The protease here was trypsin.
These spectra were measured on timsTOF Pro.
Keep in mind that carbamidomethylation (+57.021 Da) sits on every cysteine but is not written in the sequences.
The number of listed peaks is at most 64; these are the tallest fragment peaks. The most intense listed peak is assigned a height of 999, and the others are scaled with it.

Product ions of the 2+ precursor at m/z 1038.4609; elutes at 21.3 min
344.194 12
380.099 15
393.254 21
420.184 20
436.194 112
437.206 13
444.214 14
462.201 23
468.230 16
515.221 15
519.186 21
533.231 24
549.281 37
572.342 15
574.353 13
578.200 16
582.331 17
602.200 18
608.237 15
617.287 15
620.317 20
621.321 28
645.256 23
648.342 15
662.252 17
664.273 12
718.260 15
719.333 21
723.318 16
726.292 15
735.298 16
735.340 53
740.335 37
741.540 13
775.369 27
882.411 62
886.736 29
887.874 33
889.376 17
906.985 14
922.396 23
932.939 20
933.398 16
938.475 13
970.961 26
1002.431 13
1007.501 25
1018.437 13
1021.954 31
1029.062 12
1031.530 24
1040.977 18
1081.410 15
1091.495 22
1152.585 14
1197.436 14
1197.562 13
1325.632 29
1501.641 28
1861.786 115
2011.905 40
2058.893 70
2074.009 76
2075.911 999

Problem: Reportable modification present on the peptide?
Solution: Yes, the peptide carries oxidation on M6.

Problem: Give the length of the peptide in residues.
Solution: It has 19 residues.

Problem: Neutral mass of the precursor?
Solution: 2074.907 Da, where the mass equals 2 times (m/z − 1.00728).

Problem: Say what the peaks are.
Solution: 436.194 = y3 +CTR; 549.281 = y4 +I; 620.317 = y5 +A; 735.340 = y6 +D; 882.411 = y7 +F; 1197.562 = y10 +DSL; 1325.632 = y12 +GA; 887.874 = y16^2+; 1861.786 = y17 +S; 462.201 = b4; 533.231 = b5 +A; 1081.410 = b11; 922.396 = y17-H2O^2+; 515.221 = b5-H2O; 662.252 = b6-H2O; 2075.911 = p

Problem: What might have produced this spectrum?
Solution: TLSCAM[Oxidation]AGADSLFDAICTR - near certain, 99%

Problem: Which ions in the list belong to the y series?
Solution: y3, y4, y5, y6, y7, y10, y12, y16 and y17.

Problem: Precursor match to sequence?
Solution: The calculated m/z is 1038.4634, so the error is -2.4 ppm.